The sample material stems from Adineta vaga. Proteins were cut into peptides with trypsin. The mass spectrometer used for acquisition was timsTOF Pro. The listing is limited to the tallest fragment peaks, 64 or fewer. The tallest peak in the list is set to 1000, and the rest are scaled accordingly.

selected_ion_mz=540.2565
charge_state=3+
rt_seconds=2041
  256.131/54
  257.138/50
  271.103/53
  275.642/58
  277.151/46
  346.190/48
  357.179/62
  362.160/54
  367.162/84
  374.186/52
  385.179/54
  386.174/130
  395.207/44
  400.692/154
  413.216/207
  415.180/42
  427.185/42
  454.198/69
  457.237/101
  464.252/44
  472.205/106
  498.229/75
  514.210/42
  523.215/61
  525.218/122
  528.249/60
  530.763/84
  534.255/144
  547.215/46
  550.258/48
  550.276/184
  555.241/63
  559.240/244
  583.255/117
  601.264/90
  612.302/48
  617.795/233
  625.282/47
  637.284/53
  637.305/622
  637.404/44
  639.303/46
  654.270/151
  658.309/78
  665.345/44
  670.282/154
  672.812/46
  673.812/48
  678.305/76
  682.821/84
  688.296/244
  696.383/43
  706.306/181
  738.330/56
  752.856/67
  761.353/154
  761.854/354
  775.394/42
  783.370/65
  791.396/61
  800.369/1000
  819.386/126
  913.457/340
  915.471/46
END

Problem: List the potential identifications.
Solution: PGTESSFLYSHHEK - 99%

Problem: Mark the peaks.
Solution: 413.22 (y3), 550.28 (y4), 275.64 (y4^2), 637.31 (y5), 800.37 (y6), 400.69 (y6^2), 913.46 (y7), 457.24 (y7^2), 530.76 (y8^2), 617.80 (y10^2), 761.35 (y13^2), 256.13 (b3), 385.18 (b4), 472.21 (b5), 559.24 (b6), 706.31 (b7), 819.39 (b8), 395.21 (y3-H2O), 673.81 (y11-NH3^2), 367.16 (b4-H2O), 454.20 (b5-H2O), 688.30 (b7-H2O), 357.18 (a4), 791.40 (a8), 534.26 (p-H2O^3), 362.16 (int. SHH), 525.22 (int. YSHH)